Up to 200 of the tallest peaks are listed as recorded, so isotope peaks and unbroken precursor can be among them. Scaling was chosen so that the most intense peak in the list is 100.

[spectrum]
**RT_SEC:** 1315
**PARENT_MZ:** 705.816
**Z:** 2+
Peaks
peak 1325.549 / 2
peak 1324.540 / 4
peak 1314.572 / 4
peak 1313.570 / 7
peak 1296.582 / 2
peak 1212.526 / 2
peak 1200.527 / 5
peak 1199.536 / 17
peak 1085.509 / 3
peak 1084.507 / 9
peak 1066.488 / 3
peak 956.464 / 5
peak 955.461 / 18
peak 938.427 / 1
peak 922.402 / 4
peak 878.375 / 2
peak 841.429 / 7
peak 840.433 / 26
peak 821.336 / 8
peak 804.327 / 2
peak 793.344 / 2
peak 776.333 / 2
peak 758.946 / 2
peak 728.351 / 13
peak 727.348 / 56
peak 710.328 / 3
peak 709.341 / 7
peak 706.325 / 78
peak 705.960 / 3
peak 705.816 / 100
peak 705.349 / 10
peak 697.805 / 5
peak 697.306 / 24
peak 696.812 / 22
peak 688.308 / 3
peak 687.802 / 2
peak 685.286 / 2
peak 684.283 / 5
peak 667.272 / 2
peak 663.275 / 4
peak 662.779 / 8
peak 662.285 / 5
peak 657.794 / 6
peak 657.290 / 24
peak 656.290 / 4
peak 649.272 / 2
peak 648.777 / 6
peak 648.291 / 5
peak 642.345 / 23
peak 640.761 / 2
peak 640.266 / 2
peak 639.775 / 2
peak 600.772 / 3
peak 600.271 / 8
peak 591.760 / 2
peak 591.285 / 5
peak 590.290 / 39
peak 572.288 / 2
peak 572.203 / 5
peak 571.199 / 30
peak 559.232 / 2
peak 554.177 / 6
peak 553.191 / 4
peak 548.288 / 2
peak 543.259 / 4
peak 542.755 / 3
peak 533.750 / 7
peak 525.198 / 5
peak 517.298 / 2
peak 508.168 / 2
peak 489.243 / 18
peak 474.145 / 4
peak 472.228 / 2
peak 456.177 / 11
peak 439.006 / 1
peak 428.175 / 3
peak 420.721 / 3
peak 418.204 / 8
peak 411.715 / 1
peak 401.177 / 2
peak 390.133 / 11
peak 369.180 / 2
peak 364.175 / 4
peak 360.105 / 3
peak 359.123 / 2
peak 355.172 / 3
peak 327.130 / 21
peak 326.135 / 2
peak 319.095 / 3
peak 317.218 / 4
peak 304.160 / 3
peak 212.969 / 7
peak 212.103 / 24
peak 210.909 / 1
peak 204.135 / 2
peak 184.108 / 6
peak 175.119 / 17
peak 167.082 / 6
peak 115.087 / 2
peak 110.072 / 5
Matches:
#1 PNDEDIHTANER - secure
Modifications: none | Chemical formula: C56H87N19O24 | Share of listed intensity explained: 74% | Protein match: Argininosuccinate lyase (ASL, Q3SZJ0) | Protein's organism: Bos taurus
Assigned peaks: 110.072: H immonium | 175.119: y1 | 184.108: a2 | 212.103: b2 | 304.160: y2 | 327.130: b3 | 355.172: y6-H2O++ | 359.123: internal NDE | 360.105: internal DED | 364.175: y6++ | 401.177: y3-NH3 | 411.715: y7-H2O++ | 418.204: y3 | 420.721: y7++ | 428.175: a4 | 456.177: b4 | 474.145: internal NDED | 489.243: y4 | 533.750: y9-H2O++ | 542.755: y9++ | 543.259: y9++ iso1 | 553.191: b5-H2O | 554.177: b5-NH3 | 571.199: b5 | 572.203: b5 iso1 | 590.290: y5 | 591.760: y10-NH3++ | 600.271: y10++ | 600.772: y10++ iso1 | 648.291: y11-H2O++ | 648.777: y11-NH3++ | 656.290: a6 | 657.290: y11++ | 657.794: y11++ iso1 | 684.283: b6 | 685.286: b6 iso1 | 696.812: prec-H2O++ | 697.306: prec-NH3++ | 697.805: prec-NH3++ iso1 | 705.816: prec++ | 709.341: y6-H2O | 710.328: y6-NH3 | 727.348: y6 | 728.351: y6 iso1 | 793.344: a7 | 821.336: b7 | 840.433: y7 | 841.429: y7 iso1 | 922.402: b8 | 938.427: y8-NH3 | 955.461: y8 | 956.464: y8 iso1 | 1066.488: y9-H2O | 1084.507: y9 | 1085.509: y9 iso1 | 1199.536: y10 | 1313.570: y11 | 1314.572: y11 iso1

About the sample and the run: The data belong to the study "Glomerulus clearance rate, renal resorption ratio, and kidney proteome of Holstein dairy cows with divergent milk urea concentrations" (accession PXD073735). Sample origin: Bos taurus. Sample conditions: strain: German Holstein; material: kidney cortex and medulla; medium: total mixed ration, 15% crude protein. The peptides result from digestion with trypsin. Mass spectrometer used: Q Exactive HF.